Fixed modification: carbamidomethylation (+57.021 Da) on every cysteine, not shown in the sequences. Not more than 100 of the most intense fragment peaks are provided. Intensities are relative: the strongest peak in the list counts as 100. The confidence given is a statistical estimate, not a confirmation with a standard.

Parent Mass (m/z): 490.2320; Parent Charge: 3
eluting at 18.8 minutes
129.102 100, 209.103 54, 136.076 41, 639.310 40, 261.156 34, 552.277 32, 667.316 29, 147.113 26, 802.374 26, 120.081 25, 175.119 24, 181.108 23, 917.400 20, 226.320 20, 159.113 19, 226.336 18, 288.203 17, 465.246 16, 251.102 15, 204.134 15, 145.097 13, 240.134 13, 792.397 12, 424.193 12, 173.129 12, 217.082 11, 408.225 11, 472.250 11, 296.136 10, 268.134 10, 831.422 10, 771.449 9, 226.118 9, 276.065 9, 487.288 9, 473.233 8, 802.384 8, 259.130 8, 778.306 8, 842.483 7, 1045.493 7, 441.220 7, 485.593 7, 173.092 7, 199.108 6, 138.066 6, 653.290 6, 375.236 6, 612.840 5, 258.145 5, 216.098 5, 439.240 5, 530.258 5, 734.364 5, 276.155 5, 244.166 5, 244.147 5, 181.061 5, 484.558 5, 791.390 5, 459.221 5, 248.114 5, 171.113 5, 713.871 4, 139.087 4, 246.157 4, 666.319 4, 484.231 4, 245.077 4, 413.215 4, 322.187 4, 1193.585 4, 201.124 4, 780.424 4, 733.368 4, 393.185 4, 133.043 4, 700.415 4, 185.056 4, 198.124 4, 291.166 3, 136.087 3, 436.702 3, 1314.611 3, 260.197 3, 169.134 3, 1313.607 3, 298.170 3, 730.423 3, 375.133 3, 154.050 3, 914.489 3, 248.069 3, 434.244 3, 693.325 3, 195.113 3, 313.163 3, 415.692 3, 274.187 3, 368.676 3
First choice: HASQKDYSSGFGGK, 99%
Molecular formula: C63H93N19O22
Theoretical neutral mass: 1467.6743 Da
Precursor error: -0.1 ppm
Matched intensity: 53%
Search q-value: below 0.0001
Neutral mass: 1467.674 Da
Order not shown by the fragments: K5-D6
Fragment matches: 147.113 (y1 +K); 204.134 (y2 +G); 261.156 (y3 +G); 408.225 (y4 +F); 465.246 (y5 +G); 552.277 (y6 +S); 639.310 (y7 +S); 802.374 (y8 +Y); 1045.493 (y10 +KD); 666.319 (y13^2 +ASQ); 209.103 (b2 +HA); 296.136 (b3 +S); 424.193 (b4 +Q); 667.316 (b6 +KD); 415.692 (b7^2 +Y); 129.102 (y1-18); 1313.607 (y13-18); 268.134 (b5-17^2); 181.108 (a2); 484.231 (p-18^3); 484.558 (p-17^3); 216.098 (internal SQ); 251.102 (internal YS); 459.221 (internal SQKD); 120.081 (Imm-F); 136.076 (Imm-Y); 1314.611 (y13-18 13C)

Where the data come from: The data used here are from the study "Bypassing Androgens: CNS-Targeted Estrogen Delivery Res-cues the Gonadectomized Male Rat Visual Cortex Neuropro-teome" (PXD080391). The sample is from Rattus norvegicus. Sample details: strain: Brown Norway; material: visual cortex; treatment: orchiectomy. Protease: trypsin. Acquisition was done on Orbitrap Exploris 480.